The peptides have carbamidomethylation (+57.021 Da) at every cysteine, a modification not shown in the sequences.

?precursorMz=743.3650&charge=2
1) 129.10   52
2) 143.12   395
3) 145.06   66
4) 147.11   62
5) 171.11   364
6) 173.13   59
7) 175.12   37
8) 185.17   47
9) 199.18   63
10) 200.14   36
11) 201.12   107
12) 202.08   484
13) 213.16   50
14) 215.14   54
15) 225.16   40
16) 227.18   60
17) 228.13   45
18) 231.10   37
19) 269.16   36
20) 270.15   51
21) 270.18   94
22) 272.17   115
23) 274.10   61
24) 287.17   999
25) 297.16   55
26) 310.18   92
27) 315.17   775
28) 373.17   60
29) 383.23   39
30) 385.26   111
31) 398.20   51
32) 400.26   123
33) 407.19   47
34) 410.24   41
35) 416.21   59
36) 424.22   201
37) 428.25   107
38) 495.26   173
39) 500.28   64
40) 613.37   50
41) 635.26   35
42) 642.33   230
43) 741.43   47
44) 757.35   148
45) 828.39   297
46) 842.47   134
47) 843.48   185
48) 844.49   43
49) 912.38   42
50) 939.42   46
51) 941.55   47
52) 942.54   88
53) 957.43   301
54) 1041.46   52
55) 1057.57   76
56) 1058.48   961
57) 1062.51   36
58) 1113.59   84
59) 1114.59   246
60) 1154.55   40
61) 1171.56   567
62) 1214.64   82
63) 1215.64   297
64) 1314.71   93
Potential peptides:
#1 SGGIITEADFANYK (0.99)
Mods: none
Bond coverage: 12 of 13
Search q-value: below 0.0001
Residues whose order the peaks leave open: S1-G2
Annotated peaks: 287.17: a4, 1058.48: y9, 315.17: b4, 1171.56: y10, 202.08: b3, 957.43: y8, 828.39: y7, 642.33: y5, 424.22: y3, 495.26: y4, 757.35: y6, 400.26: a5, 428.25: b5, 310.18: y2, 145.06: b2, 199.18: internal II-CO, 147.11: y1, 227.18: internal II, 297.16: b4-H2O, 215.14: internal IT, 1041.46: y9-NH3, 129.10: y1-H2O, 407.19: y3-NH3, 939.42: y8-H2O, 228.13: internal GGI, 410.24: b5-H2O, 231.10: internal TE, 1062.51: b11
Another precursor seems to contribute: AVVTGDVTQIDLPR [z=2] - 171.11: b2, 175.12: y1, 270.18: b3, 272.17: y2, 385.26: y3, 500.28: y4, 613.37: y5, 741.43: y6, 842.47: y7, 941.55: y8, 1113.59: y10, 1214.64: y11

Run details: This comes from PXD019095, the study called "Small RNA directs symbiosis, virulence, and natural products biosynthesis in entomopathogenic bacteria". The origin of the sample is Photorhabdus laumondii. Enzyme used for proteolysis: trypsin. The instrument used was Q Exactive.